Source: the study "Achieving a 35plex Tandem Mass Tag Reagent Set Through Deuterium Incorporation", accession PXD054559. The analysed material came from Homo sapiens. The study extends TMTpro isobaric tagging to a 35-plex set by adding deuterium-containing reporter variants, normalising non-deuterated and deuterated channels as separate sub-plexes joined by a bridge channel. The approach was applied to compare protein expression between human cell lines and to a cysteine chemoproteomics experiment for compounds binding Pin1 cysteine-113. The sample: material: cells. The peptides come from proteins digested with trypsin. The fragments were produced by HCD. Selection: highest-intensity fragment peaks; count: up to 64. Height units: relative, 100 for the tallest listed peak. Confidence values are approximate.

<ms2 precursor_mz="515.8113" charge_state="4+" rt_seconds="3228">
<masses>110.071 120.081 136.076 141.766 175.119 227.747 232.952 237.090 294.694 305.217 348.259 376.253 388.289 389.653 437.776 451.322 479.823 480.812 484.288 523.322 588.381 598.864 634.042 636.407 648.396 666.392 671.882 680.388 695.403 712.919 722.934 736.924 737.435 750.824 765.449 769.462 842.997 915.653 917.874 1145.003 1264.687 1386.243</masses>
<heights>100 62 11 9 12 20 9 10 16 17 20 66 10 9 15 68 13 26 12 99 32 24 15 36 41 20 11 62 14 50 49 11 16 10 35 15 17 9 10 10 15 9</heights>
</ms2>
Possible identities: {"(tmtpro)-AFLEVNRPQIHK(tmtpro)": "99%"}
PTMs: a TMTpro tag on the N-terminus and a TMTpro tag on K12 | Theoretical neutral mass: 2059.2188 Da | Observed mass: 2059.216 Da | Order not shown by the fragments: N6-Q9
Assignments:
- y1 +K(tmtpro), 451.322
- y2 +H, 588.381
- y2 2+, 294.694
- y7 2+, 598.864
- y8 2+ +V, 648.396
- y9 2+ +E, 712.919
- y10 2+ +L, 769.462
- y11 2+ +F, 842.997
- b1 +(tmtpro)-A, 376.253
- b2 +F, 523.322
- b3 +L, 636.407
- b4 +E, 765.449
- b9 2+, 680.388
- b9-NH3 2+, 671.882
- a1, 348.259
- imm H, 110.071
- imm F, 120.081
- intact tag, 305.217